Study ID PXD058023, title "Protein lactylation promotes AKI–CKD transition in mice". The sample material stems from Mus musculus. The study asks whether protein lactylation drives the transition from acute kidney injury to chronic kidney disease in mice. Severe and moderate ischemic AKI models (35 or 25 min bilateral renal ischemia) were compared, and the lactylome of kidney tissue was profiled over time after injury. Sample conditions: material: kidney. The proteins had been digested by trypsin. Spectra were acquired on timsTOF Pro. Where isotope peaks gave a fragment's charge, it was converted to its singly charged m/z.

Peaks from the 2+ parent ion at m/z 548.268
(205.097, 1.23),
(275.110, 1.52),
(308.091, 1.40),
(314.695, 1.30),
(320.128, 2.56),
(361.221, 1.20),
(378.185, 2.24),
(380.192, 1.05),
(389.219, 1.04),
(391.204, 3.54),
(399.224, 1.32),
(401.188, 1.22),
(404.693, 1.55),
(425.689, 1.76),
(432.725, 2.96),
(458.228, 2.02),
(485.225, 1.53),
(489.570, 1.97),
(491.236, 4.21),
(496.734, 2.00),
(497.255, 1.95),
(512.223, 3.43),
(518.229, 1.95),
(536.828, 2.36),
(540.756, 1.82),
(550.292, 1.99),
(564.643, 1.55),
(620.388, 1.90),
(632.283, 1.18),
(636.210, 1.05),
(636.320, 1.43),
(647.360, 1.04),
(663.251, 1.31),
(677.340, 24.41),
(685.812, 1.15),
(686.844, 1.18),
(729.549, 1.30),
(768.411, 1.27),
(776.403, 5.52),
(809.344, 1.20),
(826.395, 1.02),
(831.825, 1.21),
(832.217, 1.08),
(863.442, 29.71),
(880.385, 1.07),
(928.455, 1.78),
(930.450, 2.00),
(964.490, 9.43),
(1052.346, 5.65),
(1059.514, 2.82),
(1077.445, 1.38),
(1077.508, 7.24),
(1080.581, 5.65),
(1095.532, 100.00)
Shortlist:
- MTSVQC[Carbamidomethyl]K[hydroxyisobutyryl]R	0.90
Mods: carbamidomethylation on C6 and hydroxyisobutyrylation on K7
Molecular formula: C43H78N14O15S2
Monoisotopic mass: 1094.5212 Da
Intensity explained: 65%
Backbone bonds with an ion: 4 of 7
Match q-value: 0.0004
From protein: Ribonuclease 4 (Rnase4, Q9JJH1)
Organism: Mus musculus
Measured neutral mass: 1094.521 Da
Residues whose order the peaks leave open: Q5-R8
Peak labels:
b3 320.128
y5-NH3 2+ 380.192
b4-H2O 401.188
y4 677.340
y5 776.403
y6 863.442
y7 964.490
parent 1095.532